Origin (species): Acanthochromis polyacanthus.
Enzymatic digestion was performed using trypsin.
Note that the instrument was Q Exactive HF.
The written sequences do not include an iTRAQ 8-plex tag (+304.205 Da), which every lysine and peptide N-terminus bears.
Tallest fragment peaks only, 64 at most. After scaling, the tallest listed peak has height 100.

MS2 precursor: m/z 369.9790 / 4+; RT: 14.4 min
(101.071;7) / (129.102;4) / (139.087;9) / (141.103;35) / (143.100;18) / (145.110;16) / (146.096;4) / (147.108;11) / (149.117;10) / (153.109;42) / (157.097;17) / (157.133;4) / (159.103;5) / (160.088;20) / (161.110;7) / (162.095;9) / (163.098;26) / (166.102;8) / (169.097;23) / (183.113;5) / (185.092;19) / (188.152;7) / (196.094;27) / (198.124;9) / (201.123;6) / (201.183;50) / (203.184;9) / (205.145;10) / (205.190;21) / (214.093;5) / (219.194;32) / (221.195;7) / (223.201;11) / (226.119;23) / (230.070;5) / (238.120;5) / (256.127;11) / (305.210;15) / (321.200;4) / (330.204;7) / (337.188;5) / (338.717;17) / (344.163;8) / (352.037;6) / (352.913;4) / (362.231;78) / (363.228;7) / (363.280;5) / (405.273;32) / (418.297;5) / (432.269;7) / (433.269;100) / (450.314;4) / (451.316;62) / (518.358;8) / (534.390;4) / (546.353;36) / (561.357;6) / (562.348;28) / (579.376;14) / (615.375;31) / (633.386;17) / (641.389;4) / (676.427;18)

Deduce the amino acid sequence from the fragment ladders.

The neutral mass calculated from the precursor m/z 369.9790 and charge 4+ is 1475.887 Da.

y ladder, read from the C-terminal end, beginning with water plus a proton (19.018):
y1 451.316: +432.298 = K(+304.21)
y2 579.376: +128.060 = Q
y3 676.427: +97.051 = P
MH+ minus the last y ion: 800.47 = residues left unassigned

b-ion series, N-terminus onward, starting at 1.007 (a proton):
b1 362.231: +361.224 = G with the terminal +304.21
b2 433.269: +71.038 = A
b3 546.353: +113.084 = L/I
b4 633.386: +87.033 = S

Across the two ladders, b 633.386 to the complement of y 676.427: 168.09 = possibly A + P (order not shown)

Partial sequence: GALS[168.09 Da]PQK. L stands for leucine or isoleucine, which have the same mass.

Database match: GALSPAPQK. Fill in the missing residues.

The gap of 168.09 is PA, calculated 168.090.
Calculated mass 1475.892 Da; observed 1475.887 Da.

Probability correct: 0.99
Peak identities: 451.316 [y1]; 579.376 [y2]; 676.427 [y3]; 338.717 [y3^2]; 362.231 [b1]; 433.269 [b2]; 546.353 [b3]; 633.386 [b4]; 562.348 [y2-NH3]; 330.204 [y3-NH3^2]; 615.375 [b4-H2O]; 405.273 [a2]; 518.358 [a3]; 141.103 [int. PA-CO]; 157.097 [int. SP-CO]; 169.097 [int. PA]; 183.113 [int. LS-H2O]; 185.092 [int. SP]; 198.124 [int. PQ-CO]; 201.123 [int. LS]; 226.119 [int. PQ]; 238.120 [int. SPA-H2O]; 256.127 [int. SPA]; 101.071 [Q immonium]; 305.210 [whole tag]